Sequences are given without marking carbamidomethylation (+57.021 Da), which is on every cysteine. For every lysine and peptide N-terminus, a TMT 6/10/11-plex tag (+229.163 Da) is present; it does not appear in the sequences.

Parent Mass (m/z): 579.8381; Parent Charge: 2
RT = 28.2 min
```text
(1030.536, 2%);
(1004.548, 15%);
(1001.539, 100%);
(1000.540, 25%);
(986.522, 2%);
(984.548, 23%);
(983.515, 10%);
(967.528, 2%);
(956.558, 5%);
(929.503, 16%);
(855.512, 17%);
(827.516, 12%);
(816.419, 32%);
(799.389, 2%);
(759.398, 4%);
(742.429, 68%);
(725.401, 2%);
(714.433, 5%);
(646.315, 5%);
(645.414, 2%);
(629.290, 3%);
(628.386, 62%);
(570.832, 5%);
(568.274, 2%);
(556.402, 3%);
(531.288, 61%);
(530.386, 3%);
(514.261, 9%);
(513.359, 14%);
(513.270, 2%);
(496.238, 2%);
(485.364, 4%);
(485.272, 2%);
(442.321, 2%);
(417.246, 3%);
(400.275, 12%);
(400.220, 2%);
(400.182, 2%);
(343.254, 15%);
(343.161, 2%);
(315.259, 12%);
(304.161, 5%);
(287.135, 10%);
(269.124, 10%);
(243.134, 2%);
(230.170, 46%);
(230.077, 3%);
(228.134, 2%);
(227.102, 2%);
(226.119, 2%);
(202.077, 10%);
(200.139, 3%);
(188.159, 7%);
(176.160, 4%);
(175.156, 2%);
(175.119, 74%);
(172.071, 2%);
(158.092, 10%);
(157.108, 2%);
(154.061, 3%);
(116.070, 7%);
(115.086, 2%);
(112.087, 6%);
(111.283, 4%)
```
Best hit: LGLDNIER [0.99]
Theoretical neutral mass: 1157.6607 Da
Precursor error: +0.8 ppm
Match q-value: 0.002
Precursor neutral mass: 1157.662 Da
Order not shown by the fragments: none
Fragment matches: 112.087 (imm R-NH3) | 157.108 (y1-H2O+) | 158.092 (y1-NH3+) | 175.119 (y1+) | 200.139 (int NI-CO) | 228.134 (int NI) | 230.077 (int DN) | 230.170 (cleaved tag) | 243.134 (int IE) | 287.135 (y2-NH3+) | 304.161 (y2+) | 315.259 (a1+) | 343.161 (int LDN) | 343.254 (b1+) | 400.182 (int GLDN) | 400.220 (y3-NH3+) | 400.275 (b2+) | 417.246 (y3+) | 485.364 (a3+) | 513.359 (b3+) | 514.261 (y4-NH3+) | 531.288 (y4+) | 570.832 (precursor-H2O++) | 628.386 (b4+) | 629.290 (y5-NH3+) | 646.315 (y5+) | 714.433 (a5+) | 725.401 (b5-NH3+) | 742.429 (b5+) | 759.398 (y6+) | 799.389 (y7-NH3+) | 816.419 (y7+) | 827.516 (a6+) | 855.512 (b6+) | 956.558 (a7+) | 967.528 (b7-NH3+) | 984.548 (b7+)

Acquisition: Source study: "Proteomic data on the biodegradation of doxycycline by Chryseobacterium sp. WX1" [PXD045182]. This one is from Chryseobacterium sp. P567. The proteins had been digested by trypsin. The mass spectrometer used was Orbitrap Exploris 480, with HCD as the fragmentation method.